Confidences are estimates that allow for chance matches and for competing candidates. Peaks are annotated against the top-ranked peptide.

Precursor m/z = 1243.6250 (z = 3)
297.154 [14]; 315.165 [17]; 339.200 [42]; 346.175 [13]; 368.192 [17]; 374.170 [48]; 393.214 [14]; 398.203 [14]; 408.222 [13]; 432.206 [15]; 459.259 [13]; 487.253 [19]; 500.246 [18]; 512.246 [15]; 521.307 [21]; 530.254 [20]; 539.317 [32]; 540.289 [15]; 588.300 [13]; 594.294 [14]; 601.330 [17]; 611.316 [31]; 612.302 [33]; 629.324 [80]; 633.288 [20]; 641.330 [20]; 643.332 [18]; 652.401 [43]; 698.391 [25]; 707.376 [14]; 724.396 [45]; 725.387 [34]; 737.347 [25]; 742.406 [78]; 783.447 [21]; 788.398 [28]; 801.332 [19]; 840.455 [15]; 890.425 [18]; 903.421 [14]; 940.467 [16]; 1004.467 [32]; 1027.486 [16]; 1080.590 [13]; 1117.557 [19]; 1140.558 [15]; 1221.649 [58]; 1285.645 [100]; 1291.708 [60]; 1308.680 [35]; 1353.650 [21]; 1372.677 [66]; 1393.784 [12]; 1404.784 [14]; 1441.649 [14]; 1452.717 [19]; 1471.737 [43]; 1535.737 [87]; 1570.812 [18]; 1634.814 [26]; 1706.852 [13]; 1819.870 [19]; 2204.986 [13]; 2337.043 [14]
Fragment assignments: {"y3": 393.214, "y4": 540.289, "y5": 641.330, "y6": 788.398, "y7": 903.421, "y8": 1004.467, "y9": 1117.557, "y11": 1285.645, "y11^2+": 643.332, "y12": 1372.677, "y13": 1535.737, "y14": 1634.814, "y17": 1819.870, "b3": 315.165, "b6": 530.254, "b7": 629.324, "b8": 742.406, "b11": 1080.590, "y8-CH4SO": 940.467, "y11-CH4SO": 1221.649, "y12-CH4SO": 1308.680, "y13-CH4SO": 1471.737, "y14-CH4SO": 1570.812, "b3-H2O": 297.154, "b4-H2O": 368.192, "b6-H2O": 512.246, "b7-H2O": 611.316, "b7-NH3": 612.302, "b8-H2O": 724.396, "b8-NH3": 725.387, "a7": 601.330, "IPQ internal": 339.200, "PQISL internal": 539.317, "PQISLI internal": 652.401}
Proposed sequence: NVTASGVIPQISLIMGPC[+57.0215]AGGAVYSPALTDFTFM[+15.9949]VK, 99%
Mods: carbamidomethylation on C18 and oxidation on M34
Formula: C167H266N40O50S3
Calculated monoisotopic mass: 3727.8664 Da
Precursor error: -3.5 ppm
Intensity explained: 67%
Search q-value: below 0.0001
Protein match: Propionyl-CoA carboxylase beta chain, mitochondrial (Pccb, Q99MN9)
Residues the ladder does not order: N1-T3, A4-G6, P9-I11, S12-A19, G20-A22, P26-A27, M34-K36

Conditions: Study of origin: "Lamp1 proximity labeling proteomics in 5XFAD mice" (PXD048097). The specimen is from Mus musculus. Proteolysis: trypsin. Which instrument and fragmentation? Q Exactive and HCD.